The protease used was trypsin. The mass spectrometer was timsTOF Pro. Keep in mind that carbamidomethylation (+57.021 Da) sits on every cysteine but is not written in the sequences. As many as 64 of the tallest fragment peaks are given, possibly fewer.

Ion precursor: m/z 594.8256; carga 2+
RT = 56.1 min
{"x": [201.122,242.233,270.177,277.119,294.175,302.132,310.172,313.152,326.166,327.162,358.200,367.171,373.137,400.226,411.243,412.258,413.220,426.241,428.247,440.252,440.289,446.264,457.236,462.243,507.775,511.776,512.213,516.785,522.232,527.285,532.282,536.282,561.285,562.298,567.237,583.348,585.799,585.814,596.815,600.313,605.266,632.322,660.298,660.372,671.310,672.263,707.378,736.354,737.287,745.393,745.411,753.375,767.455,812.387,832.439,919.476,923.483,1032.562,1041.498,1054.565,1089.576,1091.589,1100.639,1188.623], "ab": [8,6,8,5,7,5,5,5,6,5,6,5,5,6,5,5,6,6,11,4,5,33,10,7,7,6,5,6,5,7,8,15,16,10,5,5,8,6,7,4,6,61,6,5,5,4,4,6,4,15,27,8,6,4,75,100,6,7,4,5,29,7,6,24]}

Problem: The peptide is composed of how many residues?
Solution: Length: 12 residues.

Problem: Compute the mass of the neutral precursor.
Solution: 1187.637 Da, found by subtracting 1.00728 from the m/z and multiplying the difference by 2.

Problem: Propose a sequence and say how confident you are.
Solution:
#1 VGLSSLADEGIK (almost certain, 99%)

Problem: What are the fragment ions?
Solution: 201.122 is internal LS; 270.177 is b3; 373.137 is internal ADEG; 426.241 is b5-H2O; 428.247 is y4-H2O; 446.264 is y4; 507.775 is y10-H2O^2; 516.785 is y10^2; 536.282 is y11-H2O^2; 561.285 is y5; 585.814 is parent-H2O^2; 632.322 is y6; 745.411 is y7; 832.439 is y8; 919.476 is y9; 1032.562 is y10; 1089.576 is y11